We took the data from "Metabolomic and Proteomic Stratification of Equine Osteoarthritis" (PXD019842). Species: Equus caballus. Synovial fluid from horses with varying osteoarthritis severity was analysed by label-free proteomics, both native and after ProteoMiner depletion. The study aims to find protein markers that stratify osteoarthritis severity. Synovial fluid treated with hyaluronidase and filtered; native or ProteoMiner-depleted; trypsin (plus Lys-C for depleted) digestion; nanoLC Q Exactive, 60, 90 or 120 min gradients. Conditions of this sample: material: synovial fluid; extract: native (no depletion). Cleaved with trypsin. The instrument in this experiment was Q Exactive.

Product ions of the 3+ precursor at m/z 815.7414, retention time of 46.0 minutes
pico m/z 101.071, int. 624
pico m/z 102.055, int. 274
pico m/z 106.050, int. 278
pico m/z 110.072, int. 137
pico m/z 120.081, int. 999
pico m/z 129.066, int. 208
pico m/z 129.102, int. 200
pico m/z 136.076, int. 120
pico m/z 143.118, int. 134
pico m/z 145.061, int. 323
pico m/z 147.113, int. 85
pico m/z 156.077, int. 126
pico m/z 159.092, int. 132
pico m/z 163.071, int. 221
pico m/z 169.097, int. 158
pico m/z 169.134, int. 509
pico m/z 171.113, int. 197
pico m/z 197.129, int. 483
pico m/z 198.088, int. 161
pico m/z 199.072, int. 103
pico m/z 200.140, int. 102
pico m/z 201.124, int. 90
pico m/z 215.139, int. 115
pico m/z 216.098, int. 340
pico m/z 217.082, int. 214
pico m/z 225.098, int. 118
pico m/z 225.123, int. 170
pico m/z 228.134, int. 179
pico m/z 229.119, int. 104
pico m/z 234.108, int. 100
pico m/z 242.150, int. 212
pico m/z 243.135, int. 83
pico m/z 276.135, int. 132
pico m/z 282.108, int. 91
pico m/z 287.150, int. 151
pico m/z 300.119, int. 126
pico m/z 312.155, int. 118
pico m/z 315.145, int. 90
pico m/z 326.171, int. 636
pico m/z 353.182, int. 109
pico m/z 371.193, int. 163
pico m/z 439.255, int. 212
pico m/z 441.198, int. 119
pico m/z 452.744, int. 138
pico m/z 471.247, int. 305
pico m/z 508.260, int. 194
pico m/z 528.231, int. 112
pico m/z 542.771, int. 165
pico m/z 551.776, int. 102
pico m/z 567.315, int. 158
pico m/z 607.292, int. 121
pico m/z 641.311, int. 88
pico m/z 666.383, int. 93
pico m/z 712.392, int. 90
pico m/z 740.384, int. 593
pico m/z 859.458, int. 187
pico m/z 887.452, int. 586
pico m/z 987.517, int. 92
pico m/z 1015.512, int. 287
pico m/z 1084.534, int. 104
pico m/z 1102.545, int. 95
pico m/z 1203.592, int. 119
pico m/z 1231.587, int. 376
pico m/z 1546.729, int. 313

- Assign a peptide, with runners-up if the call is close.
  [Carbamidomethyl]-AWRPTAFQSELSDPVELQVAGS (confidence 90%)

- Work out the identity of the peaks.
  101.071 is a1; 102.055 is imm. E; 106.050 is y1; 120.081 is imm. F; 129.066 is b1; 143.118 is internal-VA-28; 145.061 is y2-18; 159.092 is imm. W; 163.071 is y2; 169.134 is internal-PV-28; 171.113 is internal-VA; 197.129 is internal-PV; 199.072 is internal-SE-18; 200.140 is internal-QV-28; 201.124 is internal-LS; 215.139 is internal-EL-28; 216.098 is y3-18; 217.082 is internal-SE; 225.123 is internal-EL-18; 228.134 is internal-QV; 229.119 is internal-VE; 234.108 is y3; 242.150 is internal-LQ; 243.135 is internal-EL; 276.135 is internal-FQ; 282.108 is internal-SDP-18; 287.150 is a2; 300.119 is internal-SDP; 312.155 is internal-DPV; 315.145 is b2; 326.171 is b5-18^2+; 353.182 is internal-ELQ-18; 371.193 is internal-ELQ; 439.255 is internal-PVEL; 441.198 is internal-DPVE; 471.247 is b3; 508.260 is b8^2+; 542.771 is b9-18^2+; 551.776 is b9^2+; 567.315 is internal-PVELQ; 607.292 is b10-18^2+; 666.383 is internal-PVELQV; 712.392 is a6; 740.384 is b6; 859.458 is a7; 887.452 is b7; 987.517 is a8; 1015.512 is b8; 1084.534 is b9-18; 1102.545 is b9; 1203.592 is a10; 1231.587 is b10; 1546.729 is b13

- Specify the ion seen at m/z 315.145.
  At m/z 315.145: b2, corresponding to the first 2 residues (AW), charge 1+.

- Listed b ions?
  b1, b2, b3, b6, b7, b8, b9, b10 and b13.